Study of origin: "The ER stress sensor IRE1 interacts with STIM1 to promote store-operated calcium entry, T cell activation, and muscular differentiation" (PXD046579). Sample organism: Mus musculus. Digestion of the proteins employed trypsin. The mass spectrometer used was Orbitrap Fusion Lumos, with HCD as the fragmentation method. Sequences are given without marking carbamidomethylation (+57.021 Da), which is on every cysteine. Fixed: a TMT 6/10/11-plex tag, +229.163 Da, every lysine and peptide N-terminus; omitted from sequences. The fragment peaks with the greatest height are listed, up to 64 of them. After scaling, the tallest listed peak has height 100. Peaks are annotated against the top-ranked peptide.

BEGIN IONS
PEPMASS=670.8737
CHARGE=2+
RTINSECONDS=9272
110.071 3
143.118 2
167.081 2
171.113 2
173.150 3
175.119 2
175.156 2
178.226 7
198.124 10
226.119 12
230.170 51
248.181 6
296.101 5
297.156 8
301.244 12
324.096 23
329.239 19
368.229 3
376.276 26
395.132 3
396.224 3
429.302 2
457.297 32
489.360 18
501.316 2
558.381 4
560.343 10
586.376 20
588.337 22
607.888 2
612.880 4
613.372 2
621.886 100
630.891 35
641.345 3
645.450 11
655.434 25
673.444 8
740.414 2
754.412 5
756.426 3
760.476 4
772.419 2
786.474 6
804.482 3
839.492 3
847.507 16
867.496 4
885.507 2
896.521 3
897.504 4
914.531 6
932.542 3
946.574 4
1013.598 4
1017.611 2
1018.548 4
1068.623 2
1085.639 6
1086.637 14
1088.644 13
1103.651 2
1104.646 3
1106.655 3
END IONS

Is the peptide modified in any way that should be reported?
Yes, this peptide has phosphorylation on S5.

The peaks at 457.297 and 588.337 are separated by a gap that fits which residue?
Subtraction gives 131.040, which matches the residue mass of methionine (M) (131.040).

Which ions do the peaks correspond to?
y1 +K (376.276); y2 +L (489.360); b1 +V (329.239); b2 +Q (457.297); b3 +M (588.337); y3-H3PO4 (558.381); y4-H3PO4 (655.434); y5-H3PO4 (786.474); y6-H3PO4 (914.531); b5-H3PO4 (754.412); b6-H3PO4 (867.496); a1 (301.244); a2 (429.302); a3 (560.343); prec-H3PO4++ (621.886); cleaved tag (230.170)

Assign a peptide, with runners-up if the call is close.
VQMPS[+79.9663]LK, secure, 99%

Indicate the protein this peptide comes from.
AHNAK nucleoprotein 2 (Ahnak2, A0A7N9VR94), residues 593 to 599.

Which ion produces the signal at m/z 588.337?
The identity of the m/z 588.337 peak is b3: the first 3 residues (VQM), charge 1+.

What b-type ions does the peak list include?
b1, b2 and b3.

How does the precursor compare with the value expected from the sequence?
The calculated value is m/z 670.8743, and the resulting error is -0.9 ppm.